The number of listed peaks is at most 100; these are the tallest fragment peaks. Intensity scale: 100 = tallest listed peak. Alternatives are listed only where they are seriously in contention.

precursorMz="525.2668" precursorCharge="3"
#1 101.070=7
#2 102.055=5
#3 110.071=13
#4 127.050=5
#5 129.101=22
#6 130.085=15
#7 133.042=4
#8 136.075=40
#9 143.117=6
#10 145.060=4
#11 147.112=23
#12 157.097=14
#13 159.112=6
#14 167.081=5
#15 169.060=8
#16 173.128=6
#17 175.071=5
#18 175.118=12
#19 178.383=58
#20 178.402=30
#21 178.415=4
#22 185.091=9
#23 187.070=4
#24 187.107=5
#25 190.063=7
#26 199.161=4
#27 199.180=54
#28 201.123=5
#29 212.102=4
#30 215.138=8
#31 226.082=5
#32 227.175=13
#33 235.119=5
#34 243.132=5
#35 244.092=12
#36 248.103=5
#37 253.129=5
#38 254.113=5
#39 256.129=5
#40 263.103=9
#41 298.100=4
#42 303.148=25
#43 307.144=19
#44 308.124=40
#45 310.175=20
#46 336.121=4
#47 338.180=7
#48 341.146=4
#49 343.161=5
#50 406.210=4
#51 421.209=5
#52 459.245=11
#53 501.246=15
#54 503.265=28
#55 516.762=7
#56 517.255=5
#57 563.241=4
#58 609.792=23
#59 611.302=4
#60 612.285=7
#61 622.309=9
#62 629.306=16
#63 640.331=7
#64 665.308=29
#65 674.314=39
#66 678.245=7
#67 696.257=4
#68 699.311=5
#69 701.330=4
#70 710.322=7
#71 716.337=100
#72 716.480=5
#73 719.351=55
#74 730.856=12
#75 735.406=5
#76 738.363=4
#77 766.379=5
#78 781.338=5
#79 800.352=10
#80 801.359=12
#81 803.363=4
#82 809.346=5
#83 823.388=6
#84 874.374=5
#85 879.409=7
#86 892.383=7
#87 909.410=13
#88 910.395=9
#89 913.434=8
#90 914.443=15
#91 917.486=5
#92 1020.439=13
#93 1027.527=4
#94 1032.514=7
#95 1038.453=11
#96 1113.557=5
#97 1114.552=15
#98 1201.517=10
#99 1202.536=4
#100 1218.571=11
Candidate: LLEGEDAH(cam)LTQYK
Reliability: 70%
Other possibilities: another sequence or form (prob. 30%)
Peak assignments: y1 = 147.112 | y2 = 310.175 | y7 = 917.486 | y7(2+) = 459.245 | y8 = 1032.514 | y8(2+) = 516.762 | y10 = 1218.571 | y10(2+) = 609.792 | y11(2+) = 674.314 | y12(2+) = 730.856 | b2 = 227.175 | y1-H2O = 129.101 | y1-NH3 = 130.085 | y3-NH3 = 421.209 | y11-H2O(2+) = 665.308 | a2 = 199.180 | imm. Q = 101.070 | imm. E = 102.055 | imm. H = 110.071 | imm. Y = 136.075

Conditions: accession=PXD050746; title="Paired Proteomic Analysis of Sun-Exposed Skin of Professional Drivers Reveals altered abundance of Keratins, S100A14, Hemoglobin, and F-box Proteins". The sample under study is from Homo sapiens. The sample: material: facial skin (microdermabrasion sample). Protein digestion was performed with trypsin. Instrument: Orbitrap Fusion Lumos (fragmentation by HCD).